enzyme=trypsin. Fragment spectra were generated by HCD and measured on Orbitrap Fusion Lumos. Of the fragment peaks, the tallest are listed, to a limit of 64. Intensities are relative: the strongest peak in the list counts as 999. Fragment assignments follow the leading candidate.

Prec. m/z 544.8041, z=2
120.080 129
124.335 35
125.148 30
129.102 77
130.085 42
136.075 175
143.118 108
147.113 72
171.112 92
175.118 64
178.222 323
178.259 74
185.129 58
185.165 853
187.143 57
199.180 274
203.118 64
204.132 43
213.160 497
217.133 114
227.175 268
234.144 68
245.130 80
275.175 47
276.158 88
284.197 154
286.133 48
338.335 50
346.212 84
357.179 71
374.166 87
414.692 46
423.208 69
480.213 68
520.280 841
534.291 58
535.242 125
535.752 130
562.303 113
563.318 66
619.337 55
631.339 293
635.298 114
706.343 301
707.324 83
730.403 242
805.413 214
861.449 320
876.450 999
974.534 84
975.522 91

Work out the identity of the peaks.
120.08 immonium F; 129.10 y1-H2O; 130.09 y1-NH3; 143.12 internal-VA-CO; 147.11 y1; 171.11 internal-VA; 185.17 a2; 213.16 b2; 217.13 internal-PF-CO; 245.13 internal-PF; 276.16 y2; 284.20 b3; 357.18 internal-AVAD; 520.28 y4; 635.30 y5; 706.34 y6; 805.41 y7; 876.45 y8; 975.52 y9

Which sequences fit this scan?
LVAVADPFEK
Conf.: very high, 99%
Also possible: none close

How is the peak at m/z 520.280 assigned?
Peak at m/z 520.280, assigned y4: the last 4 residues (PFEK), charge 1+.

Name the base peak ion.
mz=876.450; ion=y8; description=the last 8 residues (AVADPFEK), charge 1+

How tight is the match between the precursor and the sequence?
Computed m/z 544.8030, giving +2.1 ppm error.